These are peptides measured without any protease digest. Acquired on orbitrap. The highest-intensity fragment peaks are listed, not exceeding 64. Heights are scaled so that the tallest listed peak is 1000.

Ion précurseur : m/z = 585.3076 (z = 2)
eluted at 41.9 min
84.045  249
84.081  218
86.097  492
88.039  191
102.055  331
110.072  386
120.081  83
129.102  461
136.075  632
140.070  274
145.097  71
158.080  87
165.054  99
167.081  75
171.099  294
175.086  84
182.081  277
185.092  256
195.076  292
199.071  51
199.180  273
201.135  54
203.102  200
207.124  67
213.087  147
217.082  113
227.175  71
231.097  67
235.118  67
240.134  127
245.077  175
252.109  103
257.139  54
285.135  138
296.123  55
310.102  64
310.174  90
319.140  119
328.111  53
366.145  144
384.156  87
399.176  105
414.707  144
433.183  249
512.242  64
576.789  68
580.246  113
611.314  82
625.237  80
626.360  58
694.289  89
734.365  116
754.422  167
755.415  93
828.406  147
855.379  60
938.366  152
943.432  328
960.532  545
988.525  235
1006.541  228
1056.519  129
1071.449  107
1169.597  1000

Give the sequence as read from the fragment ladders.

Precursor record: m/z 585.3076 | charge 2+ | neutral mass 1168.601 Da.

y ions, from the C-terminus, starting at water plus a proton (19.018):
y1 182.081: +163.063 = Y
y2 319.140: +137.059 = H
y? 828.406: +509.266 = an unresolved gap
y? 943.432: +115.026 = D
y? 1056.519: +113.087 = L/I
Beyond the last y ion, up to the whole peptide (MH+): 113.09 = L/I

The b ladder begins at 1.007 (a proton) and is read from the N-terminus:
b2 227.175: +226.168 = possibly L/I + L/I
b? 626.360: +399.185 = an unresolved gap
b? 754.422: +128.062 = Q
b? 988.525: +234.103 = a gap (could be A + Y, or F + S, or H + P, in either order)
The whole peptide (MH+ - H2O) lies 163.07 above the last b ion, matching Y

Across the two ladders, b 626.360 to the complement of y 828.406: 284.15 = a gap (could be Q + R, in either order)
Across the two ladders, b 754.422 to the complement of y 319.140: 97.05 = P

These steps get as far as LLD(284.15 Da)QPHY, leaving the gaps open. L is written for L/I.

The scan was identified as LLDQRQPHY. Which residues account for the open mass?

The gap of 284.15 is QR, calculated 284.160.
Peptide mass: 1168.599 Da (calculated).

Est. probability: 99%
Peak annotations: {"84.045": "immonium Q-NH3", "86.097": "immonium L/I", "88.039": "immonium D", "110.072": "immonium H", "136.075": "immonium Y", "182.081": "y1", "199.180": "a2", "227.175": "b2", "319.140": "y2", "414.707": "y6++", "576.789": "prec-NH3++", "626.360": "b5", "754.422": "b6", "828.406": "y6", "943.432": "y7", "960.532": "a8", "988.525": "b8", "1056.519": "y8", "1169.597": "prec"}
Likely also present: ETDENFHNY, charge 2, m/z 584.73; its peaks: b2 231.097, y2 296.123, y3 433.183, y4 580.246, y5 694.289, y7 938.366